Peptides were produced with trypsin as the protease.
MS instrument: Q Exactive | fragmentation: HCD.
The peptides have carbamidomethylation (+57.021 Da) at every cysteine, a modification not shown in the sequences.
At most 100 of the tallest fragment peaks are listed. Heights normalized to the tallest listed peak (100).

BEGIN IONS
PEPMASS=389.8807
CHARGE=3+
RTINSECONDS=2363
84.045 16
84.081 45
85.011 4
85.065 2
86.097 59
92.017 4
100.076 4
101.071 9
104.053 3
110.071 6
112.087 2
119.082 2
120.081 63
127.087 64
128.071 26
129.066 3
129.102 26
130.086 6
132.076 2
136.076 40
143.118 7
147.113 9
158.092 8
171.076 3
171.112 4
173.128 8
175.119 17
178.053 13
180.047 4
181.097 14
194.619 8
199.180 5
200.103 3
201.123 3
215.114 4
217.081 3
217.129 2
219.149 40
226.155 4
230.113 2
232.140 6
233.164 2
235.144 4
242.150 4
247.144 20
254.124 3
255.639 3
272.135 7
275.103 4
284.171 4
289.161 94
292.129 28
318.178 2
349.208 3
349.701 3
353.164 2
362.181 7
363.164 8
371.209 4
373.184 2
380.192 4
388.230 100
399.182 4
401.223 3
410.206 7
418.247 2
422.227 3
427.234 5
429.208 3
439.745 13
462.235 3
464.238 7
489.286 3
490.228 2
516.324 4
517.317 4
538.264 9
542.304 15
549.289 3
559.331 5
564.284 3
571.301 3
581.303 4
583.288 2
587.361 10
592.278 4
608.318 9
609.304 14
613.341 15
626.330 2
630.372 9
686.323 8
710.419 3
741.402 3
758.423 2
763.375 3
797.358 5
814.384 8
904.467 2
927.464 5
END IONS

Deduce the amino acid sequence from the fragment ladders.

Precursor m/z = 389.8807, charge = 3+, neutral mass = 1166.620 Da.

y ladder, starting at 19.018 for water plus a proton, read from the C-terminus:
y1 175.119: +156.101 = R
y2 232.140: +57.021 = G
y3 289.161: +57.021 = G
y4 388.230: +99.069 = V
y5 559.331: +171.101 = K(+43.01)
y6 630.372: +71.041 = A
y7 758.423: +128.051 = Q
MH+ - last y ion: 409.20 = an unresolved gap

The b ions, taken from the N-terminus, build up from a proton (1.007):
b2 247.144: +246.137 = a gap that fits F + V (order open)
b3 410.206: +163.062 = Y
b4 538.264: +128.058 = Q
b5 609.304: +71.040 = A

Reading, N- to C-terminus: [gap 246.137]YQAK[+43.0058]VGGR (unresolved stretches are given as masses).

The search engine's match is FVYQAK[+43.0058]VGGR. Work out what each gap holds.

FV accounts for the 246.137 gap (calc. 246.137).
The whole peptide comes to 1166.620 Da, against 1166.620 measured.

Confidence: probable, 90%
Fragment matches: imm. Q-17 84.05 | imm. Q 101.07 | imm. R-17 112.09 | imm. F 120.08 | imm. Y 136.08 | y1-17 158.09 | y1 175.12 | y4^2 194.62 | internal-QA 200.10 | y2-17 215.11 | a2 219.15 | y2 232.14 | b2 247.14 | y3-17 272.14 | y3 289.16 | internal-YQ 292.13 | internal-YQA 363.16 | y4 388.23 | b3 410.21 | internal-VYQA 462.24 | b4 538.26 | y5-17 542.30 | y5 559.33 | b5-17 592.28 | b5 609.30 | y6-17 613.34 | y6 630.37 | y7-17 741.40 | y7 758.42 | b6-17 763.38 | y8-17 904.47